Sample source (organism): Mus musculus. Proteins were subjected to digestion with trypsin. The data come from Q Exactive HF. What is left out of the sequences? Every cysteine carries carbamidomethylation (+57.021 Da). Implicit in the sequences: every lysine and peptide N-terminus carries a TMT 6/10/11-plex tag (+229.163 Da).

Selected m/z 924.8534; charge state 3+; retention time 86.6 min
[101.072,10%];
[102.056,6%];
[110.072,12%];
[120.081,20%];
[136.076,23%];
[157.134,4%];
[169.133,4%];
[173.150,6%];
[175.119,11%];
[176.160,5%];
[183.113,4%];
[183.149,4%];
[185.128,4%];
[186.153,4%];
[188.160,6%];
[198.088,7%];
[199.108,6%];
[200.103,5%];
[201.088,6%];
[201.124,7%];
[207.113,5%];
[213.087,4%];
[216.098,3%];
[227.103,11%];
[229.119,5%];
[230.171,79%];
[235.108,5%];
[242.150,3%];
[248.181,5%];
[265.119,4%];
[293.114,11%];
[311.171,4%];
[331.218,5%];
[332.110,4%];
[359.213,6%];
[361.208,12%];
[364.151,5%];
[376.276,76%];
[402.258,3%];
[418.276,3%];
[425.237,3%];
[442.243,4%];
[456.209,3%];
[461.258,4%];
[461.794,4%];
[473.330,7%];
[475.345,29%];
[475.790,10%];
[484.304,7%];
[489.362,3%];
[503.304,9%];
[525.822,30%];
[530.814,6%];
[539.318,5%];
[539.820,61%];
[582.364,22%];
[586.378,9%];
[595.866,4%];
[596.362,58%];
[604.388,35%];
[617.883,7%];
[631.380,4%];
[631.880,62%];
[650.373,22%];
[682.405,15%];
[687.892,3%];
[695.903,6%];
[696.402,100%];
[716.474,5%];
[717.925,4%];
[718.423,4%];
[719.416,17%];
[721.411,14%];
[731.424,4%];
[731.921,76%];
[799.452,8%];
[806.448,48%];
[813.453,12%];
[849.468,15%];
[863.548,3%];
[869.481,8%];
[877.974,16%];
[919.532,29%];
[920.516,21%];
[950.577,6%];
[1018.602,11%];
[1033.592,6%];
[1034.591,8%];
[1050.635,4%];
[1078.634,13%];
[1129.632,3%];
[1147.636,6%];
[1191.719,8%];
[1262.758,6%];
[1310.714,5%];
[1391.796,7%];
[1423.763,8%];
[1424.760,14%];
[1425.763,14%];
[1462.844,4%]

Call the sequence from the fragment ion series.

Charge 3+ and m/z 924.8534 put the neutral mass of the precursor at 2771.538 Da.

The y series is read from the C-terminus and starts from water plus a proton (19.018):
y1 376.276: +357.258 = K(+229.16)
y2 475.345: +99.069 = V
y3 604.388: +129.043 = E
y4 719.416: +115.028 = D
y5 806.448: +87.032 = S
y6 919.532: +113.084 = L/I
y7 1018.602: +99.070 = V
y8 1147.636: +129.034 = E
y9 1310.714: +163.078 = Y
Remaining mass between the last y ion and MH+: 1461.83 = an open gap

b ions read from the N-terminal end; the starting point is a proton (1.007):
b1 359.213: +358.206 = E with the terminal +229.16
b2 716.474: +357.261 = K(+229.16)
b3 863.548: +147.074 = F
b4 950.577: +87.029 = S
b5 1078.634: +128.057 = Q
b6 1191.719: +113.085 = L/I
b7 1262.758: +71.039 = A
b8 1391.796: +129.038 = E
b9 1462.844: +71.048 = A

Calculated mass 2771.520 Da; matched peptide EKFSQLAEAYEVLSDEVK. The steps do not tell L from I, so the letters chosen there are not shown by the ladders.

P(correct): 0.99
Assignments: 696.402 b8++ | 230.171 tag ion | 731.921 b9++ | 376.276 y1 | 631.880 b7++ | 539.820 b5++ | 596.362 b6++ | 806.448 y5 | 604.388 y3 | 919.532 y6 | 475.345 y2 | 136.076 immonium Y | 120.081 immonium F | 719.416 y4 | 877.974 b11++ | 1078.634 b5 | 813.453 b10++ | 1018.602 y7 | 293.114 int. YE | 475.790 b4++ | 101.072 immonium Q | 586.378 y3-H2O | 1191.719 b6 | 198.088 int. SQ-H2O | 201.124 int. LS | 1391.796 b8 | 530.814 b5-H2O++ | 359.213 b1 | 102.056 immonium E | 1262.758 b7 | 1147.636 y8 | 201.088 int. AE | 950.577 b4 | 235.108 int. FS | 331.218 a1 | 207.113 int. FS-CO | 716.474 b2 | 364.151 int. EAY | 1310.714 y9 | 229.119 int. EV | 1462.844 b9 | 265.119 int. YE-CO | 1050.635 a5 | 183.113 int. LS-H2O | 332.110 int. SDE | 157.134 int. LA-CO | 185.128 int. LA | 216.098 int. SQ | 1129.632 y8-H2O | 242.150 int. QL | 687.892 b8-NH3++ | 863.548 b3